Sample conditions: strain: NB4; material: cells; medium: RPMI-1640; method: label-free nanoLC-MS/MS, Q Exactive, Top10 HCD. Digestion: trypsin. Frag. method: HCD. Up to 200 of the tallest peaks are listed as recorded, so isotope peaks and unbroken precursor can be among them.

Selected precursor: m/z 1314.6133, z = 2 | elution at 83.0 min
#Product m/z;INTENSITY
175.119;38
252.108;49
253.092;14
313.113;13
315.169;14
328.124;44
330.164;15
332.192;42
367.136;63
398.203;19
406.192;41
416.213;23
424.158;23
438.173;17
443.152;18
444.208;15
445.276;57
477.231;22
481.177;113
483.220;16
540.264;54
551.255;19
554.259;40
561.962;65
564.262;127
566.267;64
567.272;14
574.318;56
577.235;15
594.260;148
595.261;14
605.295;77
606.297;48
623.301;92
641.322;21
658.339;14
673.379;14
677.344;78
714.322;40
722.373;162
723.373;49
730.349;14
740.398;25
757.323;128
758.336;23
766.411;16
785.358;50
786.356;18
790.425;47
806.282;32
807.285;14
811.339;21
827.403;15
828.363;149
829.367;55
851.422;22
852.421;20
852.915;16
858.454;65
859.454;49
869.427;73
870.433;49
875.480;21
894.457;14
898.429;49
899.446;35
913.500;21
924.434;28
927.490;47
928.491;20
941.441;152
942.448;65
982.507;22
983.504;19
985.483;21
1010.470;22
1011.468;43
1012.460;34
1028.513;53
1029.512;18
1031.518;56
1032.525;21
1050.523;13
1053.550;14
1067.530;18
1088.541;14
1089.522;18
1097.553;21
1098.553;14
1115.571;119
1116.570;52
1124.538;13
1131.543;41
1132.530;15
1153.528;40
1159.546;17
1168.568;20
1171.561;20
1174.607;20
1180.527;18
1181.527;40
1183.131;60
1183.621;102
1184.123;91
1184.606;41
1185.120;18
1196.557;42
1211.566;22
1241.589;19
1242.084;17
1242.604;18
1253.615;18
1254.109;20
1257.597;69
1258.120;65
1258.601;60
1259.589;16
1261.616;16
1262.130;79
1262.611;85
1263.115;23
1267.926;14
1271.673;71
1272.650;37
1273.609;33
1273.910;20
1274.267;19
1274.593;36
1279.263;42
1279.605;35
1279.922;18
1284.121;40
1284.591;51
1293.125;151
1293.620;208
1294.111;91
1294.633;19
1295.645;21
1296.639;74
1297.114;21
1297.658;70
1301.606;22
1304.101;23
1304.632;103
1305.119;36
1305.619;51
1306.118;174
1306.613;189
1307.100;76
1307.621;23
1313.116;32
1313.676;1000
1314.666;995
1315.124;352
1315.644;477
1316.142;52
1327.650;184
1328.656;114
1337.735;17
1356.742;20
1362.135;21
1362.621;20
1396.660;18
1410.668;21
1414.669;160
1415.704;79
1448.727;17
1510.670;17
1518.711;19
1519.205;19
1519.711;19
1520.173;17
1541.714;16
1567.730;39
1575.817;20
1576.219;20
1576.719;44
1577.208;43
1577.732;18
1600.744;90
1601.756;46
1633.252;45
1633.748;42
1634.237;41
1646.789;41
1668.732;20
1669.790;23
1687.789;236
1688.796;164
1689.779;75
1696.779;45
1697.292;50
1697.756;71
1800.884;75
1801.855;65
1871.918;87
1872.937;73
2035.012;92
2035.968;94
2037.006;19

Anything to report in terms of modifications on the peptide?
Yes, it carries carbamylation on the N-terminus.

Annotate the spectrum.
m/z 406.192: y4
m/z 477.231: y5 +A
m/z 564.262: y6 +S
m/z 677.344: y7 +L
m/z 790.425: y8 +L
m/z 927.490: y9 +H
m/z 1115.571: y11 +ST
m/z 1327.650: y13 +PD
m/z 1414.669: y14 +S
m/z 1600.744: y15 +W
m/z 1687.789: y16 +S
m/z 1800.884: y17 +I
m/z 1871.918: y18 +A
m/z 1131.543: y22(2+)
m/z 1257.597: y24(2+) +HD
m/z 252.108: b2 +[+43.0058]-AH
m/z 367.136: b3 +D
m/z 424.158: b4 +G
m/z 481.177: b5 +G
m/z 594.260: b6 +I
m/z 757.323: b7 +Y
m/z 828.363: b8 +A
m/z 941.441: b9 +I
m/z 1301.606: b12 +SWS
m/z 1097.553: y11-H2O
m/z 1396.660: y14-H2O
m/z 1669.790: y16-H2O
m/z 1010.470: b10-H2O
m/z 1196.557: b11-H2O
m/z 566.267: a6
m/z 1306.118: parent-NH3(2+)
m/z 253.092: internal HD
m/z 567.272: a6 13C
m/z 595.261: b6 13C
m/z 829.367: b8 13C
m/z 928.491: y9 13C
m/z 942.448: b9 13C
m/z 1098.553: y11-H2O 13C
m/z 1116.570: y11 13C
m/z 1306.613: parent-NH3(2+) 13C
m/z 1328.656: y13 13C
m/z 1601.756: y15 13C
m/z 1688.796: y16 13C
m/z 1872.937: y18 13C

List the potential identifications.
[+43.0058]-AHDGGIYAISWSPDSTHLLSASGDK (strong, 90%)

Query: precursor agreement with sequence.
-5.0 ppm, based on a calculated m/z of 1314.6199.

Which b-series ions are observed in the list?
b2, b3, b4, b5, b6, b7, b8, b9 and b12.

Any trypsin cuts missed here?
Missed cleavages: none.